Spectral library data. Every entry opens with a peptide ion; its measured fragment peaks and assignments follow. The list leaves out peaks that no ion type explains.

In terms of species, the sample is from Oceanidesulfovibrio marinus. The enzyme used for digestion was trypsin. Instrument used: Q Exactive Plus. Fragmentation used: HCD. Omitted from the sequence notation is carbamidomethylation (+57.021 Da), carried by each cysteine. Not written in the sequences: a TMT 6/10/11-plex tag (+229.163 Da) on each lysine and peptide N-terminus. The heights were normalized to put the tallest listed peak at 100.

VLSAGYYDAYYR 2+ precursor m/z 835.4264
```
- [136.076, 51] Y immonium
- [158.092, 9] y1-NH3+
- [175.119, 53] y1+
- [230.170, 88] tag ion
- [279.097, 8] int. YD
- [301.243, 46] a1+
- [321.155, 21] y2-NH3+
- [329.238, 81] b1+
- [442.322, 40] b2+
- [484.218, 8] y3-NH3+
- [529.353, 20] b3+
- [572.282, 100] y4+
- [600.392, 12] b4+
- [657.413, 12] b5+
- [826.420, 8] precursor-H2O++
- [1070.457, 13] y8+
- [1098.566, 44] b8+
- [1141.493, 8] y9+
- [1169.603, 15] b9+
- [1228.523, 24] y10+
- [1332.664, 8] b10+
- [1341.609, 31] y11+
```
Match confidence: firm

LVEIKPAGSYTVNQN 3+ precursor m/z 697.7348
```
- [133.061, 25] y1+
- [136.076, 26] Y immonium
- [230.170, 81] tag ion
- [243.109, 59] y2-H2O+
- [244.093, 26] y2-NH3+
- [261.119, 20] y2+
- [315.259, 24] a1+
- [343.254, 43] b1+
- [358.136, 19] y3-NH3+
- [442.322, 16] b2+
- [521.357, 100] b5++
- [605.401, 17] b7++
- [677.430, 40] b9++
- [758.960, 49] b10++
- [800.480, 48] b11-H2O++
- [809.484, 61] b11++
- [859.019, 20] b12++
- [859.520, 24] b12++ M+1
- [916.039, 26] b13++
```
Match confidence: firm

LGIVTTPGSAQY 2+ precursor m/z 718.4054
```
- [101.071, 19] Q immonium
- [136.075, 36] Y immonium
- [155.081, 22] int. PG
- [199.107, 31] int. TP
- [200.102, 30] int. AQ
- [224.103, 28] int. PGS-H2O
- [230.170, 42] tag ion
- [242.113, 34] int. PGS
- [292.128, 66] y2-H2O+
- [293.113, 60] y2-NH3+
- [310.139, 24] y2+
- [313.150, 25] int. PGSA
- [343.253, 17] b1+
- [400.275, 15] b2+
- [441.208, 49] int. PGSAQ
- [513.359, 43] b3+
- [612.427, 56] b4+
- [622.282, 48] y6+
- [695.463, 16] b5-H2O+
- [713.475, 56] b5+
- [786.528, 15] a6+
- [796.513, 41] b6-H2O+
- [814.522, 100] b6+
- [1055.629, 18] b9+
- [1126.667, 17] b10+
```
Match confidence: firm

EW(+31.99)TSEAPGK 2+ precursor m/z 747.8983
```
- [230.170, 78] tag ion
- [331.217, 8] a1+
- [359.212, 25] b1+
- [376.275, 46] y1+
- [530.349, 100] y3+
- [577.283, 16] b2+
- [601.385, 38] y4+
- [678.328, 11] b3+
- [738.893, 29] precursor-H2O++
- [765.361, 7] b4+
- [817.459, 12] y6+
- [866.409, 7] a5+
- [894.403, 39] b5+
- [918.503, 9] y7+
- [965.440, 42] b6+
- [1119.550, 18] y8-NH3+
```
Match confidence: good